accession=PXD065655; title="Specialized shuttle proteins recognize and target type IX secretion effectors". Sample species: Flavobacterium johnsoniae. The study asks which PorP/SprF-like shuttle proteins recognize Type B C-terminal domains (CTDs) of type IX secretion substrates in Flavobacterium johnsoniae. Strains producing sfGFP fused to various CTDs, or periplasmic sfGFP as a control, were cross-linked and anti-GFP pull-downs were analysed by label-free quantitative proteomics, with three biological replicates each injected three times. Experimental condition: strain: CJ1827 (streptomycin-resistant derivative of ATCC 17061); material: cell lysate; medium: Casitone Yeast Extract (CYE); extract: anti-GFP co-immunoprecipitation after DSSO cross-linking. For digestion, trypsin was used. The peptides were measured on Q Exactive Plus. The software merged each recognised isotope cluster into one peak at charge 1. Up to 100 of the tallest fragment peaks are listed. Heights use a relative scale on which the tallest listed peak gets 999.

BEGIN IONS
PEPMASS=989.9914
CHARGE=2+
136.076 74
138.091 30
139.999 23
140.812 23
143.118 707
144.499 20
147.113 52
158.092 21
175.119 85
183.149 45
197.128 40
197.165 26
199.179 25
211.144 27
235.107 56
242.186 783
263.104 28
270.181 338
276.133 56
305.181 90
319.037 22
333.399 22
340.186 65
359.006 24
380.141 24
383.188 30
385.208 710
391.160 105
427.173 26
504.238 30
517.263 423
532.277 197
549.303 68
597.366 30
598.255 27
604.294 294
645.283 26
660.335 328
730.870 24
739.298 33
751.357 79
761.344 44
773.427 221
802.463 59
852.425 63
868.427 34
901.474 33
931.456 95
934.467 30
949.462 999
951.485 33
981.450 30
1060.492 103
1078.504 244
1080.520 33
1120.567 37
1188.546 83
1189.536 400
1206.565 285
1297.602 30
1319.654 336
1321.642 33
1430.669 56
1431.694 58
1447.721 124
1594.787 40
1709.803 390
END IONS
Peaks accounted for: a1 143.118; y1 147.113; int FS 235.107; a2 242.186; int DF 263.104; b2 270.181; int FQ 276.133; y3 305.181; b3 385.208; int DFQ 391.160; y5 517.263; b4 532.277; y6 604.294; b5 660.335; y7 751.357; b6 773.427; b7 901.474; y9-18 931.456; y9 949.462; y10-18 1060.492; y10 1078.504; y11-18 1188.546; y11-17 1189.536; y11 1206.565; y12 1319.654; y13-17 1430.669; y13 1447.721; y14 1594.787; y15 1709.803
Peptide call: [+57.0215]-LVDFQIQEPTFSPDGTK
P(correct): 70%
Other possibilities: none of these 30%
Precursor neutral mass: 1977.968 Da